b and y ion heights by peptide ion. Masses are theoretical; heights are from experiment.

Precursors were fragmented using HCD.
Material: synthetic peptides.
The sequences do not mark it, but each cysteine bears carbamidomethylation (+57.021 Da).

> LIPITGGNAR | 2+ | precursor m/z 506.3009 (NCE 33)
mz:175.119 int:0.151 "y1"
mz:227.175 int:0.050 "b2"
mz:393.217 int:0.229 "y8++"
mz:417.220 int:0.015 "y4"
mz:474.242 int:0.152 "y5"
mz:575.290 int:1.000 "y6"
mz:688.374 int:0.206 "y7"
mz:785.426 int:0.472 "y8"

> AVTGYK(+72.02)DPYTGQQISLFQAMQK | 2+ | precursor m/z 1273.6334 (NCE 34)
mz:147.113 int:0.630 "y1"
mz:171.113 int:0.437 "b2"
mz:272.160 int:0.286 "b3"
mz:275.171 int:0.527 "y2"
mz:329.182 int:0.582 "b4"
mz:406.212 int:0.496 "y3"
mz:477.249 int:0.925 "y4"
mz:492.245 int:0.400 "b5"
mz:605.308 int:0.585 "y5"
mz:752.376 int:0.804 "y6"
mz:865.460 int:0.247 "y7"
mz:952.492 int:1.000 "y8"
mz:1193.635 int:0.260 "y10"
mz:1378.715 int:0.219 "y12"
mz:1479.762 int:0.297 "y13"
mz:1739.879 int:0.345 "y15"

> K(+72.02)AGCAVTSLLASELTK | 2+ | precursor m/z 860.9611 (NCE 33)
mz:147.113 int:0.188 "y1"
mz:248.160 int:0.264 "y2"
mz:272.160 int:0.625 "b2"
mz:329.182 int:0.579 "b3"
mz:361.245 int:0.208 "y3"
mz:490.287 int:0.143 "y4"
mz:577.319 int:0.413 "y5"
mz:648.356 int:0.445 "y6"
mz:761.440 int:0.317 "y7"
mz:874.524 int:0.161 "y8"
mz:961.556 int:0.465 "y9"
mz:1062.604 int:1.000 "y10"
mz:1161.672 int:0.548 "y11"
mz:1232.710 int:0.438 "y12"
mz:1449.762 int:0.154 "y14"

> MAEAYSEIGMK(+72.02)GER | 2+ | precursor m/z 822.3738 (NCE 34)
mz:175.119 int:0.179 "y1"
mz:203.085 int:0.371 "b2"
mz:304.162 int:0.020 "y2"
mz:332.127 int:0.378 "b3"
mz:361.183 int:0.144 "y3"
mz:403.165 int:0.180 "b4"
mz:561.299 int:0.113 "y4"
mz:566.228 int:0.016 "b5"
mz:692.340 int:0.104 "y5"
mz:749.361 int:0.674 "y6"
mz:862.445 int:0.418 "y7"
mz:991.488 int:0.291 "y8"
mz:1078.520 int:1.000 "y9"
mz:1241.583 int:0.624 "y10"
mz:1312.620 int:0.329 "y11"
mz:1441.663 int:0.113 "y12"
mz:1512.700 int:0.035 "y13"